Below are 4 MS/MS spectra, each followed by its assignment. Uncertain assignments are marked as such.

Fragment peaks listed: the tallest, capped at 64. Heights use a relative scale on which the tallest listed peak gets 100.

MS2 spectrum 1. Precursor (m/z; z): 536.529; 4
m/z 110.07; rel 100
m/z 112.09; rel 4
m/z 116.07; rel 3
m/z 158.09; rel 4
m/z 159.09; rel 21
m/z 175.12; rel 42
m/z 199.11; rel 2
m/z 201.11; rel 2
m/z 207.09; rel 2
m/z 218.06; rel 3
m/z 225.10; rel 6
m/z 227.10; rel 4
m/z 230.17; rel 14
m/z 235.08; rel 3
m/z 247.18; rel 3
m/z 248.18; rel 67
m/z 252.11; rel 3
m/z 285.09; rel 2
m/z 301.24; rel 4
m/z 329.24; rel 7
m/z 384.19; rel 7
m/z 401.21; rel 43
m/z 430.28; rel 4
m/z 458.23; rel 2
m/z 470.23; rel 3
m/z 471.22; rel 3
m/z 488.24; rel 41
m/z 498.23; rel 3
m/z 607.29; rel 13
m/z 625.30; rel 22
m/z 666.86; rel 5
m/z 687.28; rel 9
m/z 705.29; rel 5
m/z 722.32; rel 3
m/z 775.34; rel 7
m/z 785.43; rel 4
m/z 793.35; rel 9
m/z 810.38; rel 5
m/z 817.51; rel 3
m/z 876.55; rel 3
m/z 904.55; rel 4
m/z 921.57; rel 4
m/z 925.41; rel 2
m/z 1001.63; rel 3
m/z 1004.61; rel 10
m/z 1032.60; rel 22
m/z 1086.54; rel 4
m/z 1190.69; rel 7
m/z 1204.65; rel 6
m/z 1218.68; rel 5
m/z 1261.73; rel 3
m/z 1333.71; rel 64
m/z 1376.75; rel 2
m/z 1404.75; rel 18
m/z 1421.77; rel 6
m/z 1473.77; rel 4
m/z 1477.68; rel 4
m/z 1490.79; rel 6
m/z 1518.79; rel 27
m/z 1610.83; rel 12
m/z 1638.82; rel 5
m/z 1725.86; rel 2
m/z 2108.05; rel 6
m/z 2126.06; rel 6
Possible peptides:
1. TK(+229.16)VTASSQWDANHSPER: near certain
Mods: a TMT 6/10/11-plex tag on K2; Calculated mass: 2142.0657 Da; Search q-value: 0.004
What each peak is:
m/z 110.07; rel 100; ann H immonium
m/z 112.09; rel 4; ann R-NH3 immonium
m/z 116.07; rel 3; ann unassigned
m/z 158.09; rel 4; ann y1-NH3+
m/z 159.09; rel 21; ann W immonium
m/z 175.12; rel 42; ann y1+
m/z 199.11; rel 2; ann int PE-CO
m/z 201.11; rel 2; ann y3++
m/z 207.09; rel 2; ann int HS-H2O
m/z 218.06; rel 3; ann unassigned
m/z 225.10; rel 6; ann int HS
m/z 227.10; rel 4; ann int PE
m/z 230.17; rel 14; ann whole tag
m/z 235.08; rel 3; ann unassigned
m/z 247.18; rel 3; ann unassigned
m/z 248.18; rel 67; ann unassigned
m/z 252.11; rel 3; ann int NH
m/z 285.09; rel 2; ann unassigned
m/z 301.24; rel 4; ann unassigned
m/z 329.24; rel 7; ann unassigned
m/z 384.19; rel 7; ann y3-NH3+
m/z 401.21; rel 43; ann y3+
m/z 430.28; rel 4; ann unassigned
m/z 458.23; rel 2; ann unassigned
m/z 470.23; rel 3; ann y4-H2O+
m/z 471.22; rel 3; ann y4-NH3+
m/z 488.24; rel 41; ann y4+
m/z 498.23; rel 3; ann unassigned
m/z 607.29; rel 13; ann y5-H2O+
m/z 625.30; rel 22; ann y5+
m/z 666.86; rel 5; ann unassigned
m/z 687.28; rel 9; ann unassigned
m/z 705.29; rel 5; ann unassigned
m/z 722.32; rel 3; ann y6-NH3+
m/z 775.34; rel 7; ann unassigned
m/z 785.43; rel 4; ann unassigned
m/z 793.35; rel 9; ann y14++
m/z 810.38; rel 5; ann y7+
m/z 817.51; rel 3; ann b6+
m/z 876.55; rel 3; ann unassigned
m/z 904.55; rel 4; ann b7+
m/z 921.57; rel 4; ann unassigned
m/z 925.41; rel 2; ann y8+
m/z 1001.63; rel 3; ann unassigned
m/z 1004.61; rel 10; ann unassigned
m/z 1032.60; rel 22; ann b8+
m/z 1086.54; rel 4; ann unassigned
m/z 1190.69; rel 7; ann unassigned
m/z 1204.65; rel 6; ann unassigned
m/z 1218.68; rel 5; ann b9+
m/z 1261.73; rel 3; ann unassigned
m/z 1333.71; rel 64; ann b10+
m/z 1376.75; rel 2; ann unassigned
m/z 1404.75; rel 18; ann b11+
m/z 1421.77; rel 6; ann unassigned
m/z 1473.77; rel 4; ann unassigned
m/z 1477.68; rel 4; ann unassigned
m/z 1490.79; rel 6; ann unassigned
m/z 1518.79; rel 27; ann b12+
m/z 1610.83; rel 12; ann unassigned
m/z 1638.82; rel 5; ann b13-NH3+
m/z 1725.86; rel 2; ann b14-NH3+
m/z 2108.05; rel 6; ann unassigned
m/z 2126.06; rel 6; ann unassigned

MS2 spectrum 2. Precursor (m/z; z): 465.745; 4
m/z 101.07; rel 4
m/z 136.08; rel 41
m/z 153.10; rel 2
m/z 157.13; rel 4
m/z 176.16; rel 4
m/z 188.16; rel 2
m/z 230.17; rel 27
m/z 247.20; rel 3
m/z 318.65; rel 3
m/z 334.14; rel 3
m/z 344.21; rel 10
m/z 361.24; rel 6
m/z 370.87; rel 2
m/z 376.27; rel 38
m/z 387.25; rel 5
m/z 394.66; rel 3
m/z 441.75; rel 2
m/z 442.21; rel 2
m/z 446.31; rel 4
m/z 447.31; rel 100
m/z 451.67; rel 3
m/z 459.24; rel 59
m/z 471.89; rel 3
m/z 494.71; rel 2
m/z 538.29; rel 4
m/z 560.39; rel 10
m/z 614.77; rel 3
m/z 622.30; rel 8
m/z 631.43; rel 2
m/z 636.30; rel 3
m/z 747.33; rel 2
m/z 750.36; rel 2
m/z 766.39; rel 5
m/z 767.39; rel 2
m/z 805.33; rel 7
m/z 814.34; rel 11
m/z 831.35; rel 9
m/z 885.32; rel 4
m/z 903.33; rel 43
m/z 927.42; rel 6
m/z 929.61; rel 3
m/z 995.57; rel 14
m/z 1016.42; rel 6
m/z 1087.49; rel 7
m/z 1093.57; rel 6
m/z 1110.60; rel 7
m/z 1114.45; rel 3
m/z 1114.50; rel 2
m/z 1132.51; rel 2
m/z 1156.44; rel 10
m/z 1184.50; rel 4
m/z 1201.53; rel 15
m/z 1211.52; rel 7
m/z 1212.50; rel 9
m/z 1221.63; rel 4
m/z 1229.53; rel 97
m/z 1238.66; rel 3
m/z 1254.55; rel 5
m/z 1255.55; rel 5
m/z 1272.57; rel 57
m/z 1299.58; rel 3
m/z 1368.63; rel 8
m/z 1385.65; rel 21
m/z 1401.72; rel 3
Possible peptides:
1. (+229.16)-NDYQDIVNAIAK(+229.16), carrying a calcium ion in place of two protons (+37.947 Da) at an undetermined site: very likely
Organism: Nematostella vectensis
What each peak is:
m/z 101.07; rel 4; ann Q immonium
m/z 136.08; rel 41; ann Y immonium
m/z 153.10; rel 2; ann unassigned
m/z 157.13; rel 4; ann unassigned
m/z 176.16; rel 4; ann unassigned
m/z 188.16; rel 2; ann unassigned
m/z 230.17; rel 27; ann whole tag
m/z 247.20; rel 3; ann unassigned
m/z 318.65; rel 3; ann unassigned
m/z 334.14; rel 3; ann unassigned
m/z 344.21; rel 10; ann b1+
m/z 361.24; rel 6; ann unassigned
m/z 370.87; rel 2; ann unassigned
m/z 376.27; rel 38; ann y1+
m/z 387.25; rel 5; ann unassigned
m/z 394.66; rel 3; ann unassigned
m/z 441.75; rel 2; ann unassigned
m/z 442.21; rel 2; ann b2-NH3+
m/z 446.31; rel 4; ann unassigned
m/z 447.31; rel 100; ann y2+
m/z 451.67; rel 3; ann unassigned
m/z 459.24; rel 59; ann b2+
m/z 471.89; rel 3; ann unassigned
m/z 494.71; rel 2; ann unassigned
m/z 538.29; rel 4; ann unassigned
m/z 560.39; rel 10; ann y3+
m/z 614.77; rel 3; ann unassigned
m/z 622.30; rel 8; ann b3+
m/z 631.43; rel 2; ann y4+
m/z 636.30; rel 3; ann unassigned
m/z 747.33; rel 2; ann unassigned
m/z 750.36; rel 2; ann b4+
m/z 766.39; rel 5; ann unassigned
m/z 767.39; rel 2; ann unassigned
m/z 805.33; rel 7; ann unassigned
m/z 814.34; rel 11; ann unassigned
m/z 831.35; rel 9; ann unassigned
m/z 885.32; rel 4; ann b5-H2O+
m/z 903.33; rel 43; ann b5+
m/z 927.42; rel 6; ann unassigned
m/z 929.61; rel 3; ann unassigned
m/z 995.57; rel 14; ann unassigned
m/z 1016.42; rel 6; ann b6+
m/z 1087.49; rel 7; ann unassigned
m/z 1093.57; rel 6; ann y8-NH3+
m/z 1110.60; rel 7; ann y8+
m/z 1114.45; rel 3; ann unassigned
m/z 1114.50; rel 2; ann unassigned
m/z 1132.51; rel 2; ann unassigned
m/z 1156.44; rel 10; ann unassigned
m/z 1184.50; rel 4; ann unassigned
m/z 1201.53; rel 15; ann a8+
m/z 1211.52; rel 7; ann b8-H2O+
m/z 1212.50; rel 9; ann b8-NH3+
m/z 1221.63; rel 4; ann y9-NH3+
m/z 1229.53; rel 97; ann b8+
m/z 1238.66; rel 3; ann y9+
m/z 1254.55; rel 5; ann unassigned
m/z 1255.55; rel 5; ann unassigned
m/z 1272.57; rel 57; ann unassigned
m/z 1299.58; rel 3; ann unassigned
m/z 1368.63; rel 8; ann unassigned
m/z 1385.65; rel 21; ann unassigned
m/z 1401.72; rel 3; ann y10+

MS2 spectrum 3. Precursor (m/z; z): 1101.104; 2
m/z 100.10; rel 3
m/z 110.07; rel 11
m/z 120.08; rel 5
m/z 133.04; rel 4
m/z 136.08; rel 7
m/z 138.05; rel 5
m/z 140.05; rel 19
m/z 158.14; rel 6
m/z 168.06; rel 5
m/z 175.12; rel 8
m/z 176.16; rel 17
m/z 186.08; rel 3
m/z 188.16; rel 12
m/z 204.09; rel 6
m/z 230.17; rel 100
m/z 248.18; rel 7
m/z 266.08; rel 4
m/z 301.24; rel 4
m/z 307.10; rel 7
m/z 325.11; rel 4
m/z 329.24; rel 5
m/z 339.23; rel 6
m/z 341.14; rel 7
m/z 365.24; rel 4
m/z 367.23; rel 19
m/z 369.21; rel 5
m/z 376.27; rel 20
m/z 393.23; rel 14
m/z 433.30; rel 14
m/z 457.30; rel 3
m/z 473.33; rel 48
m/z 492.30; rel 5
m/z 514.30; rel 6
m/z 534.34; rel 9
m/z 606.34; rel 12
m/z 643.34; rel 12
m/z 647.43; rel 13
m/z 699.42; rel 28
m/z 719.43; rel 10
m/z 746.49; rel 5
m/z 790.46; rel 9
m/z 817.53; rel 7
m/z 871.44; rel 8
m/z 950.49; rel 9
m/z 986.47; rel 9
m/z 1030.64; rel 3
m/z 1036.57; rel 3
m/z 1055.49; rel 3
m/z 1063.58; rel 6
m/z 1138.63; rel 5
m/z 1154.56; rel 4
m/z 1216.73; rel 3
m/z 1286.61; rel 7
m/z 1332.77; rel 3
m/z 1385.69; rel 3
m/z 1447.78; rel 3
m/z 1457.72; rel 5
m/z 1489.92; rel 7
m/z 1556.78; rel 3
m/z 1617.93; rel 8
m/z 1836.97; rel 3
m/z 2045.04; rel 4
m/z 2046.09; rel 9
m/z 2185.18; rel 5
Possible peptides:
1. (+229.16)-YVNLAC(+57.02)LPDQVPEPK(+229.16): likely
What each peak is:
m/z 100.10; rel 3; ann unassigned
m/z 110.07; rel 11; ann unassigned
m/z 120.08; rel 5; ann unassigned
m/z 133.04; rel 4; ann C(cam) immonium
m/z 136.08; rel 7; ann Y immonium
m/z 138.05; rel 5; ann unassigned
m/z 140.05; rel 19; ann unassigned
m/z 158.14; rel 6; ann unassigned
m/z 168.06; rel 5; ann unassigned
m/z 175.12; rel 8; ann unassigned
m/z 176.16; rel 17; ann unassigned
m/z 186.08; rel 3; ann unassigned
m/z 188.16; rel 12; ann unassigned
m/z 204.09; rel 6; ann unassigned
m/z 230.17; rel 100; ann whole tag
m/z 248.18; rel 7; ann unassigned
m/z 266.08; rel 4; ann unassigned
m/z 301.24; rel 4; ann unassigned
m/z 307.10; rel 7; ann unassigned
m/z 325.11; rel 4; ann unassigned
m/z 329.24; rel 5; ann unassigned
m/z 339.23; rel 6; ann unassigned
m/z 341.14; rel 7; ann int PDQ
m/z 365.24; rel 4; ann a1+
m/z 367.23; rel 19; ann unassigned
m/z 369.21; rel 5; ann unassigned
m/z 376.27; rel 20; ann y1+
m/z 393.23; rel 14; ann b1+
m/z 433.30; rel 14; ann unassigned
m/z 457.30; rel 3; ann unassigned
m/z 473.33; rel 48; ann y2+
m/z 492.30; rel 5; ann b2+
m/z 514.30; rel 6; ann unassigned
m/z 534.34; rel 9; ann unassigned
m/z 606.34; rel 12; ann b3+
m/z 643.34; rel 12; ann unassigned
m/z 647.43; rel 13; ann unassigned
m/z 699.42; rel 28; ann y4+
m/z 719.43; rel 10; ann b4+
m/z 746.49; rel 5; ann unassigned
m/z 790.46; rel 9; ann b5+
m/z 817.53; rel 7; ann unassigned
m/z 871.44; rel 8; ann unassigned
m/z 950.49; rel 9; ann b6+
m/z 986.47; rel 9; ann unassigned
m/z 1030.64; rel 3; ann unassigned
m/z 1036.57; rel 3; ann unassigned
m/z 1055.49; rel 3; ann unassigned
m/z 1063.58; rel 6; ann b7+
m/z 1138.63; rel 5; ann y8+
m/z 1154.56; rel 4; ann unassigned
m/z 1216.73; rel 3; ann unassigned
m/z 1286.61; rel 7; ann unassigned
m/z 1332.77; rel 3; ann unassigned
m/z 1385.69; rel 3; ann unassigned
m/z 1447.78; rel 3; ann unassigned
m/z 1457.72; rel 5; ann unassigned
m/z 1489.92; rel 7; ann unassigned
m/z 1556.78; rel 3; ann unassigned
m/z 1617.93; rel 8; ann unassigned
m/z 1836.97; rel 3; ann unassigned
m/z 2045.04; rel 4; ann unassigned
m/z 2046.09; rel 9; ann unassigned
m/z 2185.18; rel 5; ann unassigned

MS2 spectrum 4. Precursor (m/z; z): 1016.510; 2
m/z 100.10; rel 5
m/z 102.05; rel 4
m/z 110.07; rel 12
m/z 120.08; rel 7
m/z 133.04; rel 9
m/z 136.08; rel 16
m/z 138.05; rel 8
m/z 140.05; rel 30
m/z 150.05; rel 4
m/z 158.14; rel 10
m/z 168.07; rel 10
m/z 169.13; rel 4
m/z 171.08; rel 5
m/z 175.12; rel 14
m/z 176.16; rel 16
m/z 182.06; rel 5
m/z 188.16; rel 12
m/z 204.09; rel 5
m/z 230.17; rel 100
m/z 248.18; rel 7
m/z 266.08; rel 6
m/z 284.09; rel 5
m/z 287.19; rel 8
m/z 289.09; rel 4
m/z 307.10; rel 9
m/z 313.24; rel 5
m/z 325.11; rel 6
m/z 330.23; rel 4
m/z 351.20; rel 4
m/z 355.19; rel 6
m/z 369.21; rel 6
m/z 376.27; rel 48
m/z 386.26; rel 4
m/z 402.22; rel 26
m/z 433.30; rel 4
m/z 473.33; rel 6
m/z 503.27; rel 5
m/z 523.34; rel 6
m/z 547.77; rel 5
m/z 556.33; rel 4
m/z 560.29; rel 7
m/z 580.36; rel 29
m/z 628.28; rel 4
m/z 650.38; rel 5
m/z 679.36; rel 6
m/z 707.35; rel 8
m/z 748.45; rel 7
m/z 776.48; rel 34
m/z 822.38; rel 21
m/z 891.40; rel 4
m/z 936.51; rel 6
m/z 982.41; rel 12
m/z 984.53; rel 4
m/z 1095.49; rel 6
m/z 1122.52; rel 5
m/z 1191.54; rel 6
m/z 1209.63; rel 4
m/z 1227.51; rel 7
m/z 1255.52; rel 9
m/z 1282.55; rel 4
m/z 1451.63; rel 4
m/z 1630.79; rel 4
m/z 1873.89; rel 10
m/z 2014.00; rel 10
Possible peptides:
1. (+229.16)-GDTGFDC(+57.02)LC(+57.02)PVGFK(+229.16) picked at isotope +1: near certain
Mods: a TMT 6/10/11-plex tag on the N-terminus, carbamidomethylation on C7, carbamidomethylation on C9 and a TMT 6/10/11-plex tag on K14; Calculated mass: 2030.0007 Da; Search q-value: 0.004
What each peak is:
m/z 100.10; rel 5; ann unassigned
m/z 102.05; rel 4; ann unassigned
m/z 110.07; rel 12; ann unassigned
m/z 120.08; rel 7; ann F immonium
m/z 133.04; rel 9; ann C(cam) immonium
m/z 136.08; rel 16; ann unassigned
m/z 138.05; rel 8; ann unassigned
m/z 140.05; rel 30; ann unassigned
m/z 150.05; rel 4; ann unassigned
m/z 158.14; rel 10; ann unassigned
m/z 168.07; rel 10; ann unassigned
m/z 169.13; rel 4; ann unassigned
m/z 171.08; rel 5; ann unassigned
m/z 175.12; rel 14; ann unassigned
m/z 176.16; rel 16; ann unassigned
m/z 182.06; rel 5; ann unassigned
m/z 188.16; rel 12; ann unassigned
m/z 204.09; rel 5; ann unassigned
m/z 230.17; rel 100; ann whole tag
m/z 248.18; rel 7; ann unassigned
m/z 266.08; rel 6; ann unassigned
m/z 284.09; rel 5; ann unassigned
m/z 287.19; rel 8; ann b1+
m/z 289.09; rel 4; ann unassigned
m/z 307.10; rel 9; ann unassigned
m/z 313.24; rel 5; ann unassigned
m/z 325.11; rel 6; ann unassigned
m/z 330.23; rel 4; ann unassigned
m/z 351.20; rel 4; ann unassigned
m/z 355.19; rel 6; ann unassigned
m/z 369.21; rel 6; ann unassigned
m/z 376.27; rel 48; ann y1+
m/z 386.26; rel 4; ann unassigned
m/z 402.22; rel 26; ann b2+
m/z 433.30; rel 4; ann unassigned
m/z 473.33; rel 6; ann unassigned
m/z 503.27; rel 5; ann b3+
m/z 523.34; rel 6; ann y2+
m/z 547.77; rel 5; ann unassigned
m/z 556.33; rel 4; ann unassigned
m/z 560.29; rel 7; ann b4+
m/z 580.36; rel 29; ann y3+
m/z 628.28; rel 4; ann unassigned
m/z 650.38; rel 5; ann unassigned
m/z 679.36; rel 6; ann a5+
m/z 707.35; rel 8; ann b5+
m/z 748.45; rel 7; ann unassigned
m/z 776.48; rel 34; ann y5+
m/z 822.38; rel 21; ann b6+
m/z 891.40; rel 4; ann unassigned
m/z 936.51; rel 6; ann y6+
m/z 982.41; rel 12; ann b7+
m/z 984.53; rel 4; ann unassigned
m/z 1095.49; rel 6; ann b8+
m/z 1122.52; rel 5; ann unassigned
m/z 1191.54; rel 6; ann unassigned
m/z 1209.63; rel 4; ann y8+
m/z 1227.51; rel 7; ann unassigned
m/z 1255.52; rel 9; ann b9+
m/z 1282.55; rel 4; ann unassigned
m/z 1451.63; rel 4; ann b11+
m/z 1630.79; rel 4; ann unassigned
m/z 1873.89; rel 10; ann unassigned
m/z 2014.00; rel 10; ann unassigned

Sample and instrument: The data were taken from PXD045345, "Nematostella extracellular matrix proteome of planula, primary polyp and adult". The origin of the sample is Nematostella vectensis. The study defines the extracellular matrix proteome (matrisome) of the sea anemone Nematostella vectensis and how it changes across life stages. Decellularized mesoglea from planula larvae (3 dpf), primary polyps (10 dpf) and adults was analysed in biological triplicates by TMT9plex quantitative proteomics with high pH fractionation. The digesting enzyme was trypsin. Spectra from Q Exactive.